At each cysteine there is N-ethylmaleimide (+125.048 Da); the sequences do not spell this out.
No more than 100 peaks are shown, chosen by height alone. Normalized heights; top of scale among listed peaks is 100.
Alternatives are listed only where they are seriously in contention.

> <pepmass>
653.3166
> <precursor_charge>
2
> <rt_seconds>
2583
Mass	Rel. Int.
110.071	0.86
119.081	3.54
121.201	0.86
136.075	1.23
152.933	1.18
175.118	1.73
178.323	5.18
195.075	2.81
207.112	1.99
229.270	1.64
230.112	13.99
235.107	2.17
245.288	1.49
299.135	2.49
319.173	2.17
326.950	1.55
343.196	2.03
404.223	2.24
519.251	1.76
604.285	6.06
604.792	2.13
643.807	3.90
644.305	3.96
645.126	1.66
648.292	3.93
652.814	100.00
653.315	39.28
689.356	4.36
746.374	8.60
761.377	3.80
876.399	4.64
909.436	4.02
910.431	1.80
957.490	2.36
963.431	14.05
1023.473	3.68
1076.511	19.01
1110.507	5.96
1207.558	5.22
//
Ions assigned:
ion	m/z
y1 +R	175.118
y4 +ASA	404.223
y5 +D	519.251
y6 +E	648.292
y7 +L	761.377
y8 +D	876.399
y9 +S	963.431
y10 +L	1076.511
b2 +TQ	230.112
b3 +L	343.196
precursor-H2O++	644.305
precursor++	653.315
Best hit: TQLSDLEDASAR
Confidence: very high, 99%
Mods: none
Molecular formula: C52H88N16O23
Theoretical neutral mass: 1304.6208 Da
Mass error: -1.7 ppm
Share of listed intensity explained: 38%
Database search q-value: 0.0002
Source protein: BY PROTMAP: gi|472584684|gb|EMS22270.1| centromeric protein E (Cenp-e protein) [Rhodosporidium toruloides NP11] gi|647399209|emb|CDR43760.1| RHTO0S08e05336g1_1 [Rhodosporidium toruloides] (FGENESH: predicted gene_5.475, A0A0K3CBD6)
Species: Rhodotorula toruloides
Residues the ladder does not order: T1-Q2, A9-A11

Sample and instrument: Species listed for the study: Yarrowia lipolytica and Rhodotorula toruloides. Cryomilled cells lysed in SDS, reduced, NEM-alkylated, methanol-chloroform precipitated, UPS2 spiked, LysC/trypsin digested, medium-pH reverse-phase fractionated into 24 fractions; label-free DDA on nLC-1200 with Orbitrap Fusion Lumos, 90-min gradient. Proteolytic enzyme: trypsin. Fragmentation was done with HCD.